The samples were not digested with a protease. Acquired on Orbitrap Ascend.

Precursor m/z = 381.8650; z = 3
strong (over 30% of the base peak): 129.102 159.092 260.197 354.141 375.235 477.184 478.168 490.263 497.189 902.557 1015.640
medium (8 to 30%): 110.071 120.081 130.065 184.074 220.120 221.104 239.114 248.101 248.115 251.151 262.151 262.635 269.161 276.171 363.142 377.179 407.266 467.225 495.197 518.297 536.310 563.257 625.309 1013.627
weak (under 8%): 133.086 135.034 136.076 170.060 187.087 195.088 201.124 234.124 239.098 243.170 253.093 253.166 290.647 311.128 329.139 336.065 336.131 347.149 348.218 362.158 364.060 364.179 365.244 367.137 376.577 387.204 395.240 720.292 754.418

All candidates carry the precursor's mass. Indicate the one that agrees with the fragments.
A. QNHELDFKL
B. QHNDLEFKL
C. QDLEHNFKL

Final answer: B, QHNDLEFKL. Compare the matched b and y ions: 2 for A, 5 for B and 2 for C.

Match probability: 99%
Peak identities:
b4-NH3 478.168
b4-H2O 477.184
y2 260.197
y4-H2O 518.297
b3-NH3 363.142
b4 495.197
immonium F 120.081
y4 536.310
immonium H 110.071
y3 407.266
b4++ 248.101
b2-H2O 248.115
y2-NH3 243.170
b3-H2O 362.158
b6-NH3 720.292
b4-H2O++ 239.098
HND internal 367.137